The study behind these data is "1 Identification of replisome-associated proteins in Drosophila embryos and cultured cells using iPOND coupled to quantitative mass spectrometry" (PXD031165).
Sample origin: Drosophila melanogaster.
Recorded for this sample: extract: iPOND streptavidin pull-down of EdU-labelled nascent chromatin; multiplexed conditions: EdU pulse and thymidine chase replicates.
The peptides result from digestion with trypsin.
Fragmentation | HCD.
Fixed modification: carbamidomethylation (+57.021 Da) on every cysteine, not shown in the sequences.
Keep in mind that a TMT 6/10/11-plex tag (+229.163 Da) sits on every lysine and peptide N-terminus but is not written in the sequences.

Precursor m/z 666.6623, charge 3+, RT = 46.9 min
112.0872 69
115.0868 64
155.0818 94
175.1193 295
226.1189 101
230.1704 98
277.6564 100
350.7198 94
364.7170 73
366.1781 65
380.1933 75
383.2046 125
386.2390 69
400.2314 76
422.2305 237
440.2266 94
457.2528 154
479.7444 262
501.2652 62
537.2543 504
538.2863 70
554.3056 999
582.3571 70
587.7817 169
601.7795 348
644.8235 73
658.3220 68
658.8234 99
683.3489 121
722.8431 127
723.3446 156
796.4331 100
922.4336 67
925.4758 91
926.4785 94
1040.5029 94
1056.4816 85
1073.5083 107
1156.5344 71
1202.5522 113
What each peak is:
mz,ion
175.1193,y1
400.2314,y3
457.2528,y4
554.3056,y5
277.6564,y5++
683.3489,y6
796.4331,y7
925.4758,y8
1040.5029,y9
364.7170,b4++
422.2305,b5++
479.7444,b6++
1073.5083,b7
537.2543,b7++
1202.5522,b8
601.7795,b8++
658.3220,b9++
722.8431,b10++
383.2046,y3-NH3
440.2266,y4-NH3
582.3571,b3-NH3
1056.4816,b7-NH3
155.0818,int PG
226.1189,int PQ
380.1933,int PGPQ
112.0872,imm(R-NH3)
230.1704,whole tag
658.8234,b9++ M+1
723.3446,b10++ M+1
926.4785,y8 M+1
Peptide: VRNEDDDELEPGPQR (confidence 0.99)
Modifications: only the fixed ones | Formula: C79[13C]4H133N24[15N]O32 | Explained intensity: 86% | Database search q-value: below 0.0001 | Protein match: RNA-binding protein 8A (tsu, Q9V535) | Protein's organism: Drosophila melanogaster